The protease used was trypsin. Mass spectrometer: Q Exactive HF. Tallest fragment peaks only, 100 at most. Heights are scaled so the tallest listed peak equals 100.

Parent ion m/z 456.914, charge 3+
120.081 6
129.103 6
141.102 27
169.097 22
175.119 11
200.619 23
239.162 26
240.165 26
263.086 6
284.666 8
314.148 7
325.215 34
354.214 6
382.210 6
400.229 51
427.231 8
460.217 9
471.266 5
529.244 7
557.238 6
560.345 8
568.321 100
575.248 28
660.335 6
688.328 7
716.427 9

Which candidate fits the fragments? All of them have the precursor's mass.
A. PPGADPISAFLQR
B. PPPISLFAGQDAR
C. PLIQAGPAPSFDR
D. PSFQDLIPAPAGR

D fits best. Count the b and y ions that match: 1 for A, 1 for B, 1 for C and 9 for D.

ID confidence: 0.99
Matched peaks: imm(F) (120.081); internal-PA-CO (141.102); internal-PA (169.097); y1 (175.119); y4²⁺ (200.619); y6²⁺ (284.666); b3-H2O (314.148); y4 (400.229); b4 (460.217); y5 (471.266); b5-H2O (557.238); y6 (568.321); b5 (575.248); a6 (660.335); b6 (688.328)